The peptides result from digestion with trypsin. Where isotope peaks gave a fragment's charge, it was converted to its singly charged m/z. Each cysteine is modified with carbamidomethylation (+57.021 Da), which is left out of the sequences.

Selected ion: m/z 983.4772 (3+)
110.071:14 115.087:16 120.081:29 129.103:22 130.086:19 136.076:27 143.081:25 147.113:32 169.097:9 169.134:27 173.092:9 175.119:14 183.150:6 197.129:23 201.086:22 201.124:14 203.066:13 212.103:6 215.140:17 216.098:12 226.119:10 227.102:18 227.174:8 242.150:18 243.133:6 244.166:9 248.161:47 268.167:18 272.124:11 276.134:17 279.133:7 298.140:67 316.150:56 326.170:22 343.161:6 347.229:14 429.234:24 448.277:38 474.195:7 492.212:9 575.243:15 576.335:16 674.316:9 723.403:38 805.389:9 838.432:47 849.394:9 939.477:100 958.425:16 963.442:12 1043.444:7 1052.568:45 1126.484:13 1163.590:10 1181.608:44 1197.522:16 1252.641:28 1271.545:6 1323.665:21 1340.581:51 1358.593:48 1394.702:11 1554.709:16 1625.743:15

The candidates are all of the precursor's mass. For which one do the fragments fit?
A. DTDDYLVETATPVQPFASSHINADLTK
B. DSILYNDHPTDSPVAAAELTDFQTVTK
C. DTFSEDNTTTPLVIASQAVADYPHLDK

B = DSILYNDHPTDSPVAAAELTDFQTVTK. Tally of matched b and y ions: 2 for A, 19 for B and 1 for C.

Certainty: confident
Interpreted peaks:
* 147.113 = y1
* 248.161 = y2
* 347.229 = y3
* 448.277 = y4
* 576.335 = y5
* 723.403 = y6
* 838.432 = y7
* 939.477 = y8
* 1052.568 = y9
* 1181.608 = y10
* 1252.641 = y11
* 203.066 = b2
* 316.150 = b3
* 429.234 = b4
* 958.425 = b8
* 1271.545 = b11
* 1358.593 = b12
* 1554.709 = b14
* 1625.743 = b15
* 129.103 = y1-H2O
* 130.086 = y1-NH3
* 1163.590 = y10-H2O
* 298.140 = b3-H2O
* 1340.581 = b12-H2O
* 115.087 = int. AA-CO
* 143.081 = int. AA
* 169.134 = int. PV-CO
* 173.092 = int. AE-CO
* 197.129 = int. PV
* 201.086 = int. AE
* 201.124 = int. SI
* 215.140 = int. LT
* 227.174 = int. IL
* 242.150 = int. VAA
* 243.133 = int. EL
* 268.167 = int. PVA
* 272.124 = int. AAE
* 276.134 = int. FQ
* 343.161 = int. AAAE
* 492.212 = int. TDFQ
* 110.071 = H immonium
* 120.081 = F immonium
* 136.076 = Y immonium